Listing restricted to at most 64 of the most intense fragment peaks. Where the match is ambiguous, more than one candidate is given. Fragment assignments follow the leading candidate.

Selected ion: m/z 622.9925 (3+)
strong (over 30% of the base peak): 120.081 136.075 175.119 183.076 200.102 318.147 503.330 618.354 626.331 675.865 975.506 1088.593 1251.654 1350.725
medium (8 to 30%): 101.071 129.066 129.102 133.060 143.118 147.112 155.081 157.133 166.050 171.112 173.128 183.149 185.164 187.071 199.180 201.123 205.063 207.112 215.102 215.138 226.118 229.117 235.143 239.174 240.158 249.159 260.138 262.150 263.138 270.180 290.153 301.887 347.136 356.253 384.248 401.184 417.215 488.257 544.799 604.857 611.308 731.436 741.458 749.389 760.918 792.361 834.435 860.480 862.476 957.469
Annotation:
- 200.10: b2
- 975.51: y8
- 1251.65: y10
- 318.15: int. M[Oxidation]GI
- 175.12: y1
- 626.33: y10 2+
- 1088.59: y9
- 136.08: imm Y
- 183.08: b2-NH3
- 675.87: y11 2+
- 503.33: y4
- 618.35: y5
- 1350.73: y11
- 544.80: y9 2+
- 171.11: int. GI
- 760.92: y13 2+
- 143.12: int. GI-CO
- 201.12: int. IS
- 270.18: int. GIV
- 205.06: int. M[Oxidation]G
- 235.14: int. VY-CO
- 731.44: y6
- 860.48: y7
- 263.14: int. VY
- 173.13: int. IS-CO
- 262.15: y2
- 834.44: y14 2+
- 488.26: y8 2+
- 417.22: int. M[Oxidation]GIV
- 229.12: int. ID
- 101.07: imm Q
- 347.14: b3
Peptide: AQM[Oxidation]GIVYIDEIDKISR
Posterior probability: 0.99
Next best: n/a
Modifications: oxidation on M3
Chemical formula: C81H135N21O27S
Calculated monoisotopic mass: 1865.9557 Da
Precursor mass error: -0.0 ppm
Share of listed intensity explained: 66%
Measured neutral mass: 1865.956 Da
Residues the ladder does not order: A1-Q2, G4-I5, K13-I14

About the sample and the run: Protein digestion was performed with trypsin. Spectra from Q Exactive HF.